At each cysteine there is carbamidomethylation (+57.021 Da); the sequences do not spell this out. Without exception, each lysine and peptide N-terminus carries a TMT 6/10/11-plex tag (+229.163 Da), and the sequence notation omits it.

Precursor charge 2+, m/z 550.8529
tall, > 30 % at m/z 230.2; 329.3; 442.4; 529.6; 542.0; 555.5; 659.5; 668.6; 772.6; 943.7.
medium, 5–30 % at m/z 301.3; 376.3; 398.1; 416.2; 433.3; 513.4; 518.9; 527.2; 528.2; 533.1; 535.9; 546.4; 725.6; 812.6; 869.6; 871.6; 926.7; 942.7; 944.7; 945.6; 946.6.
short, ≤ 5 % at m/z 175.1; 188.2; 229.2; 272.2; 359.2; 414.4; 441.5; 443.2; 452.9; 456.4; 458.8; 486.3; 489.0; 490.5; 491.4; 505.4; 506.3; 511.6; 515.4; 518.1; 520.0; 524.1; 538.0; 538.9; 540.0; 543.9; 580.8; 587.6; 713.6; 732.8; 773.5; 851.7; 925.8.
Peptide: VLIIGSGGR (high, 99%)
PTMs: only the fixed ones | Chemical formula: C46[13C]4H90N13[15N]O13 | Theoretical neutral mass: 1099.6916 Da | Mass error: -0.4 ppm | Bonds covered: 8 of 8 | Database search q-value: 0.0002 | Protein match: Trifunctional purine biosynthetic protein adenosine-3 (GART, P22102) | Observed mass: 1099.691 Da | Residues the ladder does not order: none
Annotated peaks: 175.1 (y1), 376.3 (y4), 433.3 (y5), 546.4 (y6), 659.5 (y7), 772.6 (y8), 329.3 (b1), 442.4 (b2), 555.5 (b3), 668.6 (b4), 725.6 (b5), 812.6 (b6), 869.6 (b7), 926.7 (b8), 272.2 (y3-NH3), 359.2 (y4-NH3), 416.2 (y5-NH3), 851.7 (b7-H2O), 301.3 (a1), 414.4 (a2), 542.0 (parent-H2O++), 443.2 (b2 isotope), 773.5 (y8 isotope)

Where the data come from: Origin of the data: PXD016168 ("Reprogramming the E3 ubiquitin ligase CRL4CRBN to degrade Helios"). Sample: Homo sapiens. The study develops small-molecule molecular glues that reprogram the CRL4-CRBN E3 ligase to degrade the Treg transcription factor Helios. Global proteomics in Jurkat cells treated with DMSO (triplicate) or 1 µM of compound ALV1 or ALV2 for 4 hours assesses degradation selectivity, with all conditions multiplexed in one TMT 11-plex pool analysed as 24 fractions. The sample: run type: fraction series; strain: Jurkat; material: cells; health: T-cell acute lymphoblastic leukemia cell line; time: 4 hours; tmt channels: vehicle (DMSO) x3, ALV1 1 µM, ALV2 1 µM; fraction: 16. Proteins were cut into peptides with trypsin. Run on Orbitrap Fusion Lumos, fragmented with CID. MS2 resolution: low (0.5 m/z tolerance).